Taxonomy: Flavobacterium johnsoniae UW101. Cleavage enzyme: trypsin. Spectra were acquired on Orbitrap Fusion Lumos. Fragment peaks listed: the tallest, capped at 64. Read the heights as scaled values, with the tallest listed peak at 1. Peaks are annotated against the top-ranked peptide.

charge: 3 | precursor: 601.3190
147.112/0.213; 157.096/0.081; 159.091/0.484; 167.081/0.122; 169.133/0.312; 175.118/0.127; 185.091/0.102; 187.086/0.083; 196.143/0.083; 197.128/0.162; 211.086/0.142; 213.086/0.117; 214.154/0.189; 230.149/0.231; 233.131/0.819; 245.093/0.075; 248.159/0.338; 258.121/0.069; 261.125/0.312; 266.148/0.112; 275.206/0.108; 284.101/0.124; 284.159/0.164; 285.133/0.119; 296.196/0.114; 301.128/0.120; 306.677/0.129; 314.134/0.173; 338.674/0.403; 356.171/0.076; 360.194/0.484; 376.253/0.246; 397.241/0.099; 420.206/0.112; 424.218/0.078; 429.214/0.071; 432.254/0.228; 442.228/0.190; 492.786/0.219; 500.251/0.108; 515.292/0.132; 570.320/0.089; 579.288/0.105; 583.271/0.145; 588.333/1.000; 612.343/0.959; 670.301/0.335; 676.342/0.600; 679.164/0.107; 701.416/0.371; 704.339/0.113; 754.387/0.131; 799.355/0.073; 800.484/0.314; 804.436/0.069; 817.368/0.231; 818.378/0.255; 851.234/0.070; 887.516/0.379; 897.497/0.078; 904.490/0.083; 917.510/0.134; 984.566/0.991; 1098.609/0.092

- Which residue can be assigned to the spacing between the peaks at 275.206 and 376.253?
  The interval measures 101.047 and matches threonine (T), residue mass 101.048.

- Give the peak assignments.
  y1 = 147.11; internal PS-CO = 157.10; imm W = 159.09; internal PS-H2O = 167.08; internal PS = 185.09; b2-CH4SO = 197.13; internal PD = 213.09; internal TK = 230.15; a2 = 233.13; internal AW = 258.12; b2 = 261.13; internal PSV-H2O = 266.15; y2 = 275.21; internal PSV = 284.16; b3-CH4SO = 296.20; internal WN = 301.13; internal PDT = 314.13; b3 = 360.19; y3 = 376.25; internal PSVL = 397.24; b4-H2O = 429.21; internal PDTK = 442.23; y9++ = 492.79; b5-H2O = 500.25; y5-H2O = 570.32; y5 = 588.33; a6 = 676.34; y6 = 701.42; b6 = 704.34; b7-CH4SO = 754.39; y7 = 800.48; b7 = 818.38; y8 = 887.52; y9 = 984.57; y10 = 1098.61

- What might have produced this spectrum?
  M(ox)IVSAWNPSVLPDTKK [99%]

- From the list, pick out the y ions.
  y1, y2, y3, y5, y6, y7, y8, y9 and y10.

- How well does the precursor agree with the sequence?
  theoretical_mz=601.3221; error=-5.1 ppm.